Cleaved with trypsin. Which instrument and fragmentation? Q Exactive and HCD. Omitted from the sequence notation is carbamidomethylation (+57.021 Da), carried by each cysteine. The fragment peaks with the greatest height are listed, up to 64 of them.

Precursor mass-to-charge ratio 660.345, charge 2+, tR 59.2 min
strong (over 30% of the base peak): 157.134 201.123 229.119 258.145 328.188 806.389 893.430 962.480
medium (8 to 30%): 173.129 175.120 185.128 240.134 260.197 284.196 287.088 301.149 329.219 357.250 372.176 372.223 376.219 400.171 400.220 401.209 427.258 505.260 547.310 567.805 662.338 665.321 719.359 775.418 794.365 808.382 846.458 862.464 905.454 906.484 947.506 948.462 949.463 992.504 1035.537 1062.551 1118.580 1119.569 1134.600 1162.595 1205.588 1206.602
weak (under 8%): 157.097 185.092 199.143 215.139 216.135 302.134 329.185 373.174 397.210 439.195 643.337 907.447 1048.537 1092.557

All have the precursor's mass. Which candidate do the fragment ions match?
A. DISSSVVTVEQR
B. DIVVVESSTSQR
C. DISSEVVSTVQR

Answer: B

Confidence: 0.99
Fragment matches:
ion	m/z
a2+	201.123
y8+	893.430
b3+	328.188
b2+	229.119
y7+	794.365
y9+	992.504
y1+	175.120
y6+	665.321
b4+	427.258